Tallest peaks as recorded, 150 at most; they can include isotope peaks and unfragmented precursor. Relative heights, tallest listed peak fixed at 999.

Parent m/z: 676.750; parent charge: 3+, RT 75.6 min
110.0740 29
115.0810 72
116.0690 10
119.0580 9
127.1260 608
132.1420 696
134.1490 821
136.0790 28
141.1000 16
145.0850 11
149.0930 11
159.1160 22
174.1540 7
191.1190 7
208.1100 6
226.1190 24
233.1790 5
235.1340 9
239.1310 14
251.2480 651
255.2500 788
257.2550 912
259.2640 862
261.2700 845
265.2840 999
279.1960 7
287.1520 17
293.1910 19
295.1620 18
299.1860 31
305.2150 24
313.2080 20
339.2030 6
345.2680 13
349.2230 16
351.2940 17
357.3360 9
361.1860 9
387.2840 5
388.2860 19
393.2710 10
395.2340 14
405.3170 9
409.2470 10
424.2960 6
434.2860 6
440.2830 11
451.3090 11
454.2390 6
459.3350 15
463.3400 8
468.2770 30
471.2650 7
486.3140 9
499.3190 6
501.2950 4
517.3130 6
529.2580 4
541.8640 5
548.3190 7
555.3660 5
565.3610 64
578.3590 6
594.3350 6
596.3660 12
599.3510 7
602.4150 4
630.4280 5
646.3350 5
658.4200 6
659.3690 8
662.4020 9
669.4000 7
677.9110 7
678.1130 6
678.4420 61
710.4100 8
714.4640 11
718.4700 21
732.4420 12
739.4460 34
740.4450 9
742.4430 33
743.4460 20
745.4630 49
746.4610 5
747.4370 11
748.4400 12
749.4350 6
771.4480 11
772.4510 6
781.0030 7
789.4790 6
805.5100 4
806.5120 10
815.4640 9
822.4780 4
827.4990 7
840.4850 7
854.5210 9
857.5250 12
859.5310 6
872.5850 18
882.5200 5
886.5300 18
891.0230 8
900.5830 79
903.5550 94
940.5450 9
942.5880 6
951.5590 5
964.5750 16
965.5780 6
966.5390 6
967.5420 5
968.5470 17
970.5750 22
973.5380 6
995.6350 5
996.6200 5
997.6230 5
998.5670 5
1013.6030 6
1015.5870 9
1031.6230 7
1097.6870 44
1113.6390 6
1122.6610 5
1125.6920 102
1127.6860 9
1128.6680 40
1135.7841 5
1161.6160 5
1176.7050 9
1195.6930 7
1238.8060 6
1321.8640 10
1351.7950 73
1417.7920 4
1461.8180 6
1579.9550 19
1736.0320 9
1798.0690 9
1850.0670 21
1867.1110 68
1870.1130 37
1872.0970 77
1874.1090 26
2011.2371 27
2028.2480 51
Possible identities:
1. (+304.21)-YK(+304.21)PQPQINK(+304.21)	0.90
PTMs: a TMTpro tag on the N-terminus, a TMTpro tag on K2 and a TMTpro tag on K9
Formula: C75[13C]21H157N17[15N]6O23
Monoisotopic mass: 2027.2349 Da
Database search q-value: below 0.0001
Residues the ladder does not order: N8-K9
Fragment assignments: 134.1490 is reporter ion; 132.1420 is reporter ion; 127.1260 is reporter ion; 1125.6920 is b4; 903.5550 is y5; 900.5830 is b2; 565.3610 is y2; 678.4420 is y3; 2028.2480 is precursor; 1097.6870 is a4; 1128.6680 is y7; 468.2770 is b1; 305.2150 is cleaved tag; 872.5850 is a2; 886.5300 is y5-NH3; 732.4420 is b7(2+); 440.2830 is a1; 806.5120 is y4; 1031.6230 is y6; 499.3190 is b3(2+); 434.2860 is y1-NH3

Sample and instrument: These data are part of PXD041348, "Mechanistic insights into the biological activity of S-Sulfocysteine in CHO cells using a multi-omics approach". The sample derives from Cricetulus griseus. Cell pellets lysed in RIPA, reduced/alkylated, on-bead trypsin digestion (KingFisher), TMTpro 16plex labeling, mixed, high-pH reversed-phase fractionation; nanoLC on Aurora C18 column with timsTOF Pro in DDA-PASEF positive mode. Sample conditions: run type: fraction series; strain: CHO-K1 GS; material: cells; extract: tryptic peptides, high pH reversed-phase fraction; fraction: fraction 4. Digestion of the proteins employed trypsin. The peptides were measured on timsTOF Pro.